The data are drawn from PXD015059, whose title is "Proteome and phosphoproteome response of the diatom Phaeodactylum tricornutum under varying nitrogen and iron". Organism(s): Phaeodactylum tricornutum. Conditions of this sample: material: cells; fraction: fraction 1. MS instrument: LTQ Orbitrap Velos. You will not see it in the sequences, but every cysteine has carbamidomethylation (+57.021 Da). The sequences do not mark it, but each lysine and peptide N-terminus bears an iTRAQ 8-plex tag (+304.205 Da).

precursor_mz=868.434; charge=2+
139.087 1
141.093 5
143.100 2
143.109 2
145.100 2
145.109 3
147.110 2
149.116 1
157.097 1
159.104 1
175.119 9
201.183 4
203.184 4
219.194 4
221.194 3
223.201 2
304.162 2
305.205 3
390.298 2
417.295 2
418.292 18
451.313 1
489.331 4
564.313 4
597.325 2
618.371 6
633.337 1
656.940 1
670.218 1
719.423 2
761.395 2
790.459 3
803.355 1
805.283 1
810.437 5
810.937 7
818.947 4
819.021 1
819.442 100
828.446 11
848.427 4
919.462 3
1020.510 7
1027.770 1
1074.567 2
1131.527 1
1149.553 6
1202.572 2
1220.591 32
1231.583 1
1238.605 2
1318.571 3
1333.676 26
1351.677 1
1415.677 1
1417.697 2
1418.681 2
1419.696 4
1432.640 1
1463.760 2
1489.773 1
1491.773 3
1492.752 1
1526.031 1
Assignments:
175.119	y1 +R
304.162	y2 +E
564.313	y4 +FL
1318.571	y11
418.292	b1 +I
489.331	b2 +A
618.371	b3 +E
719.423	b4 +T
790.459	b5 +A
633.337	y5-H3PO4
761.395	y6-H3PO4
848.427	y7-H3PO4
919.462	y8-H3PO4
1020.510	y9-H3PO4
1149.553	y10-H3PO4
1220.591	y11-H3PO4
1074.567	b8-H3PO4
1415.677	b10-NH3
1463.760	b11-H3PO4
390.298	a1
819.442	precursor-H3PO4 2+
Best hit: IAETASQS[+79.9663]FLER
Confidence: probable, 95%
Molecular formula: C65[13C]7H119N19[15N]O27P; Monoisotopic mass: 1734.8496 Da; Explained intensity: 62%; Order not fixed by the main ion series: S6-S8, F9-L10